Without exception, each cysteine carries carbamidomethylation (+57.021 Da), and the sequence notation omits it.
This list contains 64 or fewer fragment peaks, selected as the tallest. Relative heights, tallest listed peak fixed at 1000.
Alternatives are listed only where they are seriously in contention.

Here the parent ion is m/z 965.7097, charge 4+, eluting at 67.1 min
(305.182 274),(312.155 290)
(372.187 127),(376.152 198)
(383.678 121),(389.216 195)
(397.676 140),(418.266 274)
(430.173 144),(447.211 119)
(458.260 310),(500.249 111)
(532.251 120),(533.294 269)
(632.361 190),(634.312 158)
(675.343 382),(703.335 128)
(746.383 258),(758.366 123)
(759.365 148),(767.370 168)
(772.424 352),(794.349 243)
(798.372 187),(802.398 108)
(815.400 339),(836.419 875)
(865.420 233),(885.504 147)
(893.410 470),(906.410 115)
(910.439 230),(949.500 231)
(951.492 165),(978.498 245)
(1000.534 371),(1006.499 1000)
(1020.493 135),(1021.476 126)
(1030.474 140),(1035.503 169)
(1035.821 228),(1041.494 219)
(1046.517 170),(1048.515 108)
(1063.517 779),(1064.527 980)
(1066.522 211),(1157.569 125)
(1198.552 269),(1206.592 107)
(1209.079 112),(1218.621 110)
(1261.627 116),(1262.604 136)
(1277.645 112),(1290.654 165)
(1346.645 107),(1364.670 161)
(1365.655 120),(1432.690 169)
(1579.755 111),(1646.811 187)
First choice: CGRLFCVLGPTGNTISCQATSSQSNVDIGM(+15.99)VDLGTK, probability 99%
Elemental formula: C158H263N47O57S4 | Error: +2.3 ppm | Explained intensity: 61% | Bonds covered: 19 of 35 | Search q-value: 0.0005
Fragment ions:
305.182  y3+
418.266  y4+
533.294  y5+
632.361  y6+
836.419  y8+
949.500  y9+
1064.527  y10+
1277.645  y12+
1364.670  y13+
1579.755  y15+
634.312  b5+
794.349  b6+
397.676  b6++
893.410  b7+
447.211  b7++
1006.499  b8+
1063.517  b9+
1261.627  b11+
1432.690  b13+
767.370  b14++
1646.811  b15+
772.424  y8-CH4SO+
885.504  y9-CH4SO+
1000.534  y10-CH4SO+
1046.517  y10-H2O+
1346.645  y13-H2O+
758.366  b14-H2O++
815.400  b15-NH3++
865.420  a7+
978.498  a8+

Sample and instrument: The enzyme used for digestion was trypsin. Precursors were fragmented using HCD; instrument: Orbitrap Exploris 480.